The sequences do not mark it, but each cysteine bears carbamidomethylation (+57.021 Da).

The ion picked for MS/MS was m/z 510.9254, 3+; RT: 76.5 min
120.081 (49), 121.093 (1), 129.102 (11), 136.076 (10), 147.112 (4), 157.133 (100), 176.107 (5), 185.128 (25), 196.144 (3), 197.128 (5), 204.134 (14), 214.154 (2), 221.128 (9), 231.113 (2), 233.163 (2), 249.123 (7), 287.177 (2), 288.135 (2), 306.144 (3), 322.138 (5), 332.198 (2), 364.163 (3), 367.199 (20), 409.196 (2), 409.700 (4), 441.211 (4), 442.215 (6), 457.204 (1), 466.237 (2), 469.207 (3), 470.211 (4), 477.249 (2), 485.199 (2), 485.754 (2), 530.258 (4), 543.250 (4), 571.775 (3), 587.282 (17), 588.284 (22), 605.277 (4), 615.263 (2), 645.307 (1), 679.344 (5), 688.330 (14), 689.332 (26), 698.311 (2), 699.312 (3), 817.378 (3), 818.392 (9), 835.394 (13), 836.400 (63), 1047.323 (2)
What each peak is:
y1 +K 147.112
y2 +G 204.134
y3 +C 364.163
y4 +I 477.249
y6 +TT 679.344
y8^2+ +YK 485.754
y10^2+ +GD 571.775
y11^2+ +F 645.307
y1-H2O 129.102
b5-H2O 543.250
b7-NH3 835.394
a2 214.154
immonium F 120.081
immonium Y 136.076
First choice: QIFGDYKTTICGK (99%)
PTMs: only the fixed ones
Calculated mass: 1529.7548 Da
Share of listed intensity explained: 24%
Bonds covered: 8 of 12
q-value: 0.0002
Measured neutral mass: 1529.754 Da
Order taken from the database: Q1-I2, G4-D5, Y6-K7
Probably mixed in: AIFTGYYGK (2+, m/z 510.26): b2 185.128, b3 332.198, y3 367.199, y4 530.258, y5 587.282, y6 688.330

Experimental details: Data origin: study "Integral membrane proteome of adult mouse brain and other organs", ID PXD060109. Taxon: Mus musculus. Sample conditions: genotype: wild type; material: forebrain; extract: integral membrane fraction (carbonate-extracted); time: adult. The protease here was trypsin.